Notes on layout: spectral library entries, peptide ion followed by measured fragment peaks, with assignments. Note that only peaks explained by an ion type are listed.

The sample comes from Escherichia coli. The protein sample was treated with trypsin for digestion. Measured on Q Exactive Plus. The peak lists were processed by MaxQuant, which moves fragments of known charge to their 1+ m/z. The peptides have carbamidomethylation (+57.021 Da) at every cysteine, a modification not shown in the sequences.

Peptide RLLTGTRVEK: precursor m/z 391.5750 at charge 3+
1172.712 <1.000> <precursor> / 1026.607 <0.302> <b9> /
998.612 <0.116> <a9> / 383.277 <0.071> <b3> /
798.496 <0.065> <b7> / 130.087 <0.060> <y1-NH3> /
129.103 <0.055> <y1-H2O> / 147.113 <0.049> <y1> /
270.193 <0.044> <b2> / 689.394 <0.029> <y6> /
790.443 <0.015> <y7> / 355.281 <0.013> <a3> /
449.287 <0.012> <b8^2+> / 672.371 <0.012> <y6-NH3> /
233.661 <0.012> <b4-H2O^2+> / 671.384 <0.012> <y6-H2O>
Assignment confidence: very high

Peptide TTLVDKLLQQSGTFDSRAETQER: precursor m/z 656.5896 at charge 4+
2421.231 <1.000> <y21> / 2308.149 <0.490> <y20> /
1483.670 <0.291> <y13> / 2209.080 <0.251> <y19> /
1611.736 <0.248> <y14> / 976.479 <0.236> <y8> /
1965.953 <0.151> <y17> / 2404.203 <0.133> <y21-NH3> /
203.102 <0.129> <b2> / 926.938 <0.129> <y16^2+> /
298.176 <0.099> <b3-H2O> / 175.108 <0.098> <a2> /
1739.782 <0.097> <y15> / 698.821 <0.091> <y12^2+> /
185.092 <0.074> <b2-H2O> / 120.081 <0.058> <imm. F> /
797.851 <0.045> <y14-NH3^2+> / 861.893 <0.033> <y15-NH3^2+> /
244.128 <0.020> <DK internal> / 101.071 <0.019> <imm. Q> /
698.699 <0.018> <y18^3+> / 716.310 <0.012> <y6-NH3> /
357.211 <0.011> <DKL internal> / 175.120 <0.010> <y1>
Assignment confidence: very high

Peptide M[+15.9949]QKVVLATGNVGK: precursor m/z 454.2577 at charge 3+
503.258 <1.000> <b4> / 646.352 <0.390> <y7> /
129.102 <0.250> <y1-H2O> / 575.313 <0.201> <y6> /
204.135 <0.197> <y2> / 486.231 <0.107> <b4-NH3> /
602.330 <0.101> <b5> / 759.432 <0.095> <y8> /
474.265 <0.095> <y5> / 147.113 <0.061> <y1> /
130.086 <0.060> <y1-NH3> / 628.335 <0.048> <y7-H2O> /
404.195 <0.044> <b3>
Assignment confidence: very high

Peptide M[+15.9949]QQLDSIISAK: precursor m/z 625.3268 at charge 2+
974.553 <1.000> <y9> / 846.491 <0.896> <y8> /
733.410 <0.709> <y7> / 305.182 <0.660> <y3> /
276.101 <0.563> <b2> / 404.159 <0.310> <b3> /
418.265 <0.292> <y4> / 129.102 <0.278> <y1-H2O> /
618.386 <0.267> <y6> / 147.113 <0.205> <y1> /
212.103 <0.198> <b2-CH4SO> / 101.071 <0.189> <imm. Q> /
957.524 <0.187> <y9-NH3> / 259.074 <0.181> <b2-NH3> /
218.150 <0.165> <y2> / 340.161 <0.119> <b3-CH4SO> /
1085.580 <0.113> <y10-NH3> / 1084.599 <0.111> <y10-H2O> /
130.086 <0.084> <y1-NH3> / 956.533 <0.062> <y9-H2O> /
517.244 <0.046> <b4> / 632.269 <0.043> <b5> /
531.353 <0.031> <y5>
Assignment confidence: very high

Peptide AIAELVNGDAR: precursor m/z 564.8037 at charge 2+
944.479 <1.000> <y9> / 157.133 <0.888> <a2> /
631.316 <0.596> <y6> / 175.119 <0.258> <y1> /
185.128 <0.197> <b2> / 744.395 <0.145> <y7> /
532.250 <0.138> <y5> / 314.169 <0.136> <IAE internal> /
385.208 <0.127> <b4>
Assignment confidence: very high